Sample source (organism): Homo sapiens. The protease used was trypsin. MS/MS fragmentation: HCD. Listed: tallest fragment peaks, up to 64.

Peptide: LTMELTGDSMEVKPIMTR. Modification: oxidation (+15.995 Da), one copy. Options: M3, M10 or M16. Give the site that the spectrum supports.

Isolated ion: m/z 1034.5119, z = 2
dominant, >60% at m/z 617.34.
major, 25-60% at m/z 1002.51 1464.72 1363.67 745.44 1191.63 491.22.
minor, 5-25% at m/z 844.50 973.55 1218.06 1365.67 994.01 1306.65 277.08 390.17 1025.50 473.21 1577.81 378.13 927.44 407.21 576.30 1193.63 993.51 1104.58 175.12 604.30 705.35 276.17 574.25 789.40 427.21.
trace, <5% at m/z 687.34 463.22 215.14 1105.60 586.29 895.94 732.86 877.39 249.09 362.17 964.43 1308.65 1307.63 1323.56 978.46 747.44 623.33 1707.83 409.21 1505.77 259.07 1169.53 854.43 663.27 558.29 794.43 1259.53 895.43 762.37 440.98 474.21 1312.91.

Take y10 at 1191.63, y12 at 1363.67 and y13 at 1464.72: this evidence fits M3 and not M10. Evidence: y5 at 617.34, y12 at 1363.67 and y13 at 1464.72. Fits M3. Does not fit M16. Modified at M3: LTM[Oxidation]ELTGDSMEVKPIMTR.

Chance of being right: 0.99
Explained peaks: y1 = 175.12, b2 = 215.14, internal TM[Oxidation] = 249.09, internal M[Oxidation]E-H2O = 259.07, y2 = 276.17, internal M[Oxidation]E = 277.08, b3 = 362.17, internal TM[Oxidation]E = 378.13, internal M[Oxidation]EL = 390.17, y3 = 407.21, a4 = 463.22, b4-H2O = 473.21, b4 = 491.22, a5 = 576.30, b5-H2O = 586.29, b5 = 604.30, y5 = 617.34, b6-H2O = 687.34, b6 = 705.35, y13++ = 732.86, y6 = 745.44, b7 = 762.37, y14++ = 789.40, y7 = 844.50, b8 = 877.39, y16++ = 927.44, b9 = 964.43, y8 = 973.55, prec-CH4SO++ = 1002.51, prec-H2O++ = 1025.50, y9 = 1104.58, y10 = 1191.63, y11 = 1306.65, b12 = 1323.56, y12 = 1363.67, y13 = 1464.72, y14 = 1577.81